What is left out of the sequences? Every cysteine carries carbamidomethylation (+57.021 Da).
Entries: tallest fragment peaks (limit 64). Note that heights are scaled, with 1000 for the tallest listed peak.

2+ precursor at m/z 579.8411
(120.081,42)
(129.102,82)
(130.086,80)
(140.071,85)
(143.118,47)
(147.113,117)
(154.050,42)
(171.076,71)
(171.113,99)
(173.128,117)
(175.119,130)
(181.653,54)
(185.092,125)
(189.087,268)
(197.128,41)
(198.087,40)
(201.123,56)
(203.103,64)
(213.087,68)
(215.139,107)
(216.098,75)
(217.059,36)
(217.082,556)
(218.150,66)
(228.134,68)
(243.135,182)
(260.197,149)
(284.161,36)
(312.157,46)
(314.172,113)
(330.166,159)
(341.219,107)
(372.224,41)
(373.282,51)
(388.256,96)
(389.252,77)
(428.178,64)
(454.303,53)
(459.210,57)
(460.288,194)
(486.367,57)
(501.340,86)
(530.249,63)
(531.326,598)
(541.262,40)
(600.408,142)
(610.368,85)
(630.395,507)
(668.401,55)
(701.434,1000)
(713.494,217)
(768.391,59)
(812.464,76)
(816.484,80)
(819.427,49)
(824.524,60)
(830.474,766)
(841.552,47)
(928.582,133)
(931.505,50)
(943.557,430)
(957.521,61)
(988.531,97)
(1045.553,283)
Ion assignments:
y1	147.113
y2	260.197
y3	373.282
y4	486.367
y5	600.408
y6	713.494
y7	841.552
y8	928.582
y1-H2O	129.102
y1-NH3	130.086
y7-NH3	824.524
b2-H2O	213.087
b4-H2O	428.178
b5-H2O	541.262
b7-H2O	768.391
a2	203.103
Proposed peptide: ETSQLNLILK [highly likely, 90%]
PTMs: none; Chemical formula: C51H91N13O17; Explained intensity: 16%; Protein match: Translation initiation factor IF-2 (infB, P9WKK1); Position in protein: 696-705; Precursor neutral mass: 1157.668 Da; Residues whose order the peaks leave open: E1-T2
Further peaks fit a co-eluting peptide: SELEAVAATLR (2+), giving y1 175.119, b2 217.082, b3 330.166, y3 389.252, b4 459.210, y4 460.288, b5 530.249, y5 531.326, y6 630.395, y7 701.434, y8 830.474, y9 943.557

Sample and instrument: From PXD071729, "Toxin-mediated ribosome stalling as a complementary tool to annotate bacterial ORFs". The origin of the sample is Mycobacterium tuberculosis H37Rv. Proteolytic enzyme: trypsin. Instrument of acquisition: Orbitrap Eclipse.